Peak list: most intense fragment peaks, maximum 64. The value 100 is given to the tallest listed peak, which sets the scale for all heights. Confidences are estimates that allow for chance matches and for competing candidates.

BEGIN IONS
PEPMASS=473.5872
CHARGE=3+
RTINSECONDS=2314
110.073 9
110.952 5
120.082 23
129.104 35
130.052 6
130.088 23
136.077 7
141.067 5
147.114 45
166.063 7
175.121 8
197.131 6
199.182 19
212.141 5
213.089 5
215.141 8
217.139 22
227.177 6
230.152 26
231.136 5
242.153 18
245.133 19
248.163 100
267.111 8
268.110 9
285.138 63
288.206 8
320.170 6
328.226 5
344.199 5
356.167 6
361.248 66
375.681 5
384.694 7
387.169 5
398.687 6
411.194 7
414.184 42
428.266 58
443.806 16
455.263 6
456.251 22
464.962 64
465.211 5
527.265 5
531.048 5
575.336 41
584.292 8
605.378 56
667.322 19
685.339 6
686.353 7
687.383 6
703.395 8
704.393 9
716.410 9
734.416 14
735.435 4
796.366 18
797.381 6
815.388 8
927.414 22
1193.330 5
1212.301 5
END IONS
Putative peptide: FHELGTEMIITK - medium, 65% / FHEIGTEMIITK - very low, 30%
Observed mass: 1417.740 Da
Fragment ions (first sequence): 110.07 (imm(H)), 120.08 (imm(F)), 129.10 (y1-H2O), 130.09 (y1-NH3), 147.11 (y1), 197.13 (internal-IT-H2O), 199.18 (internal-II-CO), 215.14 (internal-IT), 217.14 (internal-MI-CO), 227.18 (internal-II), 230.15 (y2-H2O), 231.14 (y2-NH3), 245.13 (internal-MI), 248.16 (y2), 267.11 (internal-HE), 285.14 (b2), 328.23 (internal-IIT), 361.25 (y3), 398.69 (b7-H2O^2), 414.18 (b3), 527.27 (b4), 584.29 (b5), 605.38 (y5), 667.32 (b6-H2O), 685.34 (b6), 716.41 (y6-H2O), 734.42 (y6), 796.37 (b7-H2O), 927.41 (b8-H2O)

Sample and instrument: The sample is from Homo sapiens. The peptides come from proteins digested with trypsin. Fragmentation type: HCD.